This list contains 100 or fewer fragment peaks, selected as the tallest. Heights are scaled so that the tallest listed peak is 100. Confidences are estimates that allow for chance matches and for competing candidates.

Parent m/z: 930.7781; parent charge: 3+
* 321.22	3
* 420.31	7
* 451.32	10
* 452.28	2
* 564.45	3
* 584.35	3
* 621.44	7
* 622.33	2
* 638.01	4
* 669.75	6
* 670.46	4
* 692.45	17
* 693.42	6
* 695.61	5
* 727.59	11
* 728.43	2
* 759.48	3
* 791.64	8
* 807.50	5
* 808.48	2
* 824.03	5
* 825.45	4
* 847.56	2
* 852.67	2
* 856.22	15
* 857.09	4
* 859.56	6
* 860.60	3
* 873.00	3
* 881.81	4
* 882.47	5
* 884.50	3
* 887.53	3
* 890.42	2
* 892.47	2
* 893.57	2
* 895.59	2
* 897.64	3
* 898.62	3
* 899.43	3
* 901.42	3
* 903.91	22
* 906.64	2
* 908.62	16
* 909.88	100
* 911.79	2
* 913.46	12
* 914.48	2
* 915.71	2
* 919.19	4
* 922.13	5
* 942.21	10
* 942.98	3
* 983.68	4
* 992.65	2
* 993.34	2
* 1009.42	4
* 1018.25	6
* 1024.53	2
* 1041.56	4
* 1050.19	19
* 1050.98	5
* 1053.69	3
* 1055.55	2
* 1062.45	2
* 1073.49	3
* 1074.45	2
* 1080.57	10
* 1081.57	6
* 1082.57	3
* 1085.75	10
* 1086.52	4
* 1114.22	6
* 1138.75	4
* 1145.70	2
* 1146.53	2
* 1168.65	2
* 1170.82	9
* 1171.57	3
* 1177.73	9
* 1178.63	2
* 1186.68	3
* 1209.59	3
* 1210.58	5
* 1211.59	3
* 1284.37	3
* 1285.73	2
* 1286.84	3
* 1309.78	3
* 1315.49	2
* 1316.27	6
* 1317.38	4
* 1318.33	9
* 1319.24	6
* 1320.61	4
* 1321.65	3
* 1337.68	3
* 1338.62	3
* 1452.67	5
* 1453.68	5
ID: (tmtpro)-DQGGYTM(ox)HQDQEGDTDAGLK(tmtpro)
Match confidence: 99%
Could also be: nothing close
Molecular formula: C103[13C]14H182N28[15N]4O44S
Monoisotopic mass: 2789.3059 Da
Matched intensity: 38%
Cleavages seen: 15 of 19
Protein match: Microtubule-associated protein tau (MAPT, P10636)
Residues: 25-44
Protein's organism: Homo sapiens
Marked peaks: 420.31 b1+; 451.32 y1+; 452.28 y1+ 13C; 564.45 y2+; 621.44 y3+; 622.33 y3+ 13C; 692.45 y4+; 693.42 y4+ 13C; 727.59 b10++; 791.64 b11++; 807.50 y5+; 825.45 b5+; 856.22 b12++; 859.56 y13++; 884.50 b13++; 908.62 y6+; 942.21 b14++; 1050.19 b16++; 1073.49 b7+; 1074.45 b7+ 13C; 1080.57 y8+; 1081.57 y8+ 13C; 1085.75 b17++; 1170.82 b19++; 1209.59 y9+; 1210.58 b8+; 1211.59 b8+ 13C; 1337.68 y10+; 1452.67 y11+; 1453.68 b10+

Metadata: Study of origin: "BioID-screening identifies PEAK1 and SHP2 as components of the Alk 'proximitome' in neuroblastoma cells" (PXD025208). Species of origin: Homo sapiens. Sample conditions: strain: neuroblastoma cell line expressing inducible ALK-BirA*; material: cells; extract: streptavidin pull-down of biotinylated proteins. The proteins had been digested by trypsin. The instrument in this experiment was Orbitrap Fusion Lumos; ions were fragmented by CID. Low-resolution MS/MS; allow 0.5 m/z on fragment masses.